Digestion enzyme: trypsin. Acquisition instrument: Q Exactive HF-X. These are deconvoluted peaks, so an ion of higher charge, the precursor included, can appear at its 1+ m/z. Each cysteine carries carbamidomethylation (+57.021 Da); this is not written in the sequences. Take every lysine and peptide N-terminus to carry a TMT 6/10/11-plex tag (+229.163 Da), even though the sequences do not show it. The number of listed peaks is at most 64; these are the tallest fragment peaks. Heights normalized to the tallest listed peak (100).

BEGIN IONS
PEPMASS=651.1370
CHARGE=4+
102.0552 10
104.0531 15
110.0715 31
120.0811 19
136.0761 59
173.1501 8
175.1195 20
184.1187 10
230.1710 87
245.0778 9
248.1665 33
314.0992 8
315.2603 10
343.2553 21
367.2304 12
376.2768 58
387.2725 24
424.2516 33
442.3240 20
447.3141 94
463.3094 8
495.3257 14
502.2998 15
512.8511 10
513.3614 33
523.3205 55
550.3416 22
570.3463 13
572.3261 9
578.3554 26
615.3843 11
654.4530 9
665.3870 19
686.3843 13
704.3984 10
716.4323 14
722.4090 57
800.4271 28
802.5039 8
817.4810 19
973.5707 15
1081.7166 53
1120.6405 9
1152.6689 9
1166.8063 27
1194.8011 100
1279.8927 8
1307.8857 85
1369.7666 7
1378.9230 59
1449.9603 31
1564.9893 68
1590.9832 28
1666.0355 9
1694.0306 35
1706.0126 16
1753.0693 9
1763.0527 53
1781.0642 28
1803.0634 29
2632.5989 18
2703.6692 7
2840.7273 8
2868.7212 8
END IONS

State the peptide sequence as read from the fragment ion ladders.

Precursor at m/z 651.1370 and 4+, hence neutral mass 2600.519 Da.

y fragments, read from the C-terminus, starting with one water and one proton (19.018):
y1 376.2768: +357.2590 = K(+229.16)
y2 447.3141: +71.0373 = A
y3 578.3554: +131.0413 = M
y4 665.3870: +87.0316 = S
y5 722.4090: +57.0220 = G
Interval from the last y ion to the full peptide (MH+): 1879.12 = a gap that this step does not resolve

b series read N-terminus first; origin at a proton (1.007):
b1 343.2553: +342.2480 = L/I with the terminal +229.16
b2 442.3240: +99.0687 = V
b3 513.3614: +71.0374 = A
b ion 1081.7166: +568.3552 = a gap that this step does not resolve
b ion 1194.8011: +113.0845 = L/I
b ion 1307.8857: +113.0846 = L/I
b ion 1378.9230: +71.0373 = A
b ion 1449.9603: +71.0373 = A
b ion 1564.9893: +115.0290 = D
b ion 1694.0306: +129.0413 = E
b ion 1781.0642: +87.0336 = S

Given the precursor mass, the b ion at 1781.0642 and the y ion at 722.4090 break bonds that are 99.06 apart: V

So far the sequence reads LVA(568.3552 Da)LLAADESVGSMAK, with masses in place of the unread parts. Leu and Ile weigh the same, so both are written L.

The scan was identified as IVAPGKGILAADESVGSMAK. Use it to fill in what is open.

PGK[+229.1629]G weighs 568.354, for the gap of 568.3552.
Whole peptide: calculated 2600.518 Da, measured 2600.519.

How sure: confident, 99%
Interpreted peaks: 102.0552 immonium E; 104.0531 immonium M; 230.1710 cleaved tag; 245.0778 internal DE; 315.2603 a(1); 343.2553 b(1); 376.2768 y(1); 442.3240 b(2); 447.3141 y(2); 512.8511 b(6)^2+; 513.3614 b(3); 578.3554 y(3); 654.4530 b(9)^2+; 665.3870 y(4); 704.3984 y(5)-H2O; 722.4090 y(5); 1081.7166 b(7); 1166.8063 a(8); 1194.8011 b(8); 1279.8927 a(9); 1307.8857 b(9); 1378.9230 b(10); 1449.9603 b(11); 1564.9893 b(12); 1666.0355 a(13); 1694.0306 b(13); 1753.0693 a(14); 1763.0527 b(14)-H2O; 1781.0642 b(14)